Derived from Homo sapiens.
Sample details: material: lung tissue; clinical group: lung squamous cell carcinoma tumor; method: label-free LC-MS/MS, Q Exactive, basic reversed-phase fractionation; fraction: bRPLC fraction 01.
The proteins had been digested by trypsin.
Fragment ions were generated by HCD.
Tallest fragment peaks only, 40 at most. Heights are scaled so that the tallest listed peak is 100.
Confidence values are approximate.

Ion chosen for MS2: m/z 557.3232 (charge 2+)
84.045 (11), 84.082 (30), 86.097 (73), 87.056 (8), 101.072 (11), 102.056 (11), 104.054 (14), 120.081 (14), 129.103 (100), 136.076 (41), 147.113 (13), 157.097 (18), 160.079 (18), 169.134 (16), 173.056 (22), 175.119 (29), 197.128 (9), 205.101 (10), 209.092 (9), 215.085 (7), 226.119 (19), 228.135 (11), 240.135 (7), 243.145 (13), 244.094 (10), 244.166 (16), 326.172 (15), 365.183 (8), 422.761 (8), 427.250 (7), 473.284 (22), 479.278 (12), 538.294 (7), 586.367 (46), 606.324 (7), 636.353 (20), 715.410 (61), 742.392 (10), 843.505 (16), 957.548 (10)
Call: (+43.01)-INKELANIR [99%]
Elemental formula: C47H84N16O15; Calculated monoisotopic mass: 1112.6302 Da; Mass error: +1.5 ppm; Matched intensity: 60%; Cleavages seen: 6 of 8; Precursor neutral mass: 1112.632 Da
Marked peaks:
- imm(E-H2O), 84.045
- imm(K-NH3), 84.082
- imm(L/I), 86.097
- imm(N), 87.056
- imm(E), 102.056
- a1, 129.103
- b1, 157.097
- y1, 175.119
- int. NI, 228.135
- a2, 243.145
- y4, 473.284
- y8(2+), 479.278
- y5, 586.367
- y6, 715.410
- y7, 843.505
- y8, 957.548